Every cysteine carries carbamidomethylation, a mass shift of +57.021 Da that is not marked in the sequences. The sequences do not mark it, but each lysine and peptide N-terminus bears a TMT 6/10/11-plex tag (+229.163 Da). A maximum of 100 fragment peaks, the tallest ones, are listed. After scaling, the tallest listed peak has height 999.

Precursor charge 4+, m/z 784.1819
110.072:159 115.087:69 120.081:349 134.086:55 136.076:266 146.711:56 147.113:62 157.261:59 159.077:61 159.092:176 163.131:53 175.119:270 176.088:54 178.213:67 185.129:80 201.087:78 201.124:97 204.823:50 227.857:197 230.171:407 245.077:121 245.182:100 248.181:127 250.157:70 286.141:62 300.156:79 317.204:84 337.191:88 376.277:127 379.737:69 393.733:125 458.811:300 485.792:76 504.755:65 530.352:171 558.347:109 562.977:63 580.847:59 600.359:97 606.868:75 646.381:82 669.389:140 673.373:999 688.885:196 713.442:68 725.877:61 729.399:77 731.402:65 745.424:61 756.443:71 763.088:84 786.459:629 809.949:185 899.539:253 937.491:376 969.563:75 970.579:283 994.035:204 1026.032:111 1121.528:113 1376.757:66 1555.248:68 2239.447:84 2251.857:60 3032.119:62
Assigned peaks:
* 175.119 = y(1)
* 458.811 = y(6)^2+
* 580.847 = y(8)^2+
* 1376.757 = y(10)
* 688.885 = y(10)^2+
* 745.424 = y(11)^2+
* 809.949 = y(12)^2+
* 1026.032 = y(16)^2+
* 317.204 = b(1)
* 558.347 = b(3)
* 673.373 = b(4)
* 786.459 = b(5)
* 899.539 = b(6)
* 970.579 = b(7)
* 994.035 = y(16)-64^2+
* 530.352 = a(3)
* 185.129 = internal IA
* 201.124 = internal LS
* 245.077 = internal DE
* 230.171 = intact tag
Best candidate: SLQDIIAILGM[Oxidation]DELSEEDKLTVAR 0.99
Chemical formula: C130[13C]8H235N31[15N]2O46S; Calculated mass: 3132.6994 Da; Mass error: -0.3 ppm; Cleavages seen: 13 of 23; Observed mass: 3132.698 Da; Stretches of unproven order: L2-Q3, L9-D12, S15-E16, E17-D18, K19-A23

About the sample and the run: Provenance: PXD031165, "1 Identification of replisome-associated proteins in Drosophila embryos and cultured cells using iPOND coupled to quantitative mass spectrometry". The specimen is from Drosophila melanogaster. Conditions of this sample: extract: iPOND streptavidin pull-down of EdU-labelled nascent chromatin; multiplexed conditions: EdU pulse and thymidine chase replicates. Digestion enzyme: trypsin. Fragmentation mode: HCD.